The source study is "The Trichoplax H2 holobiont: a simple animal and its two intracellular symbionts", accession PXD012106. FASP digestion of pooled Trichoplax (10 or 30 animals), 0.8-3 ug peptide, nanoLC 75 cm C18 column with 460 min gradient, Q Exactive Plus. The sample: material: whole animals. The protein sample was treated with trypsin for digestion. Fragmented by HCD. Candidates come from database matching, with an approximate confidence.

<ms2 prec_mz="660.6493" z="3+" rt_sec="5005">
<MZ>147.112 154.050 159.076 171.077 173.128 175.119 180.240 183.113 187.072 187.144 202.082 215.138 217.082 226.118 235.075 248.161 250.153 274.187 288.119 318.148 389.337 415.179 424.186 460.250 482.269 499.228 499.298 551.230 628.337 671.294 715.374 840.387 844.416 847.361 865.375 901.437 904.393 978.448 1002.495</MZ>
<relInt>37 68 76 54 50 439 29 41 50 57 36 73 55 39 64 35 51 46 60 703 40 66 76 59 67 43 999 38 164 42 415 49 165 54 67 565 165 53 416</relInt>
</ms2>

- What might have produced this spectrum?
  SM[Oxidation]KVDNSSLTGESEPQVR (prob. 0.99)

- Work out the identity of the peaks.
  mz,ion
175.119,y1
274.187,y2
499.298,y4
250.153,y4²⁺
628.337,y5
715.374,y6
844.416,y7
901.437,y8
235.075,b2
865.375,b8
978.448,b9
482.269,y4-NH3
171.077,b2-CH4SO
847.361,b8-H2O
424.186,b8-H2O²⁺
159.076,internal-TG
187.072,internal-GE
187.144,internal-LT-CO
202.082,internal-NS
215.138,internal-LT
217.082,internal-ES
226.118,internal-PQ
288.119,internal-TGE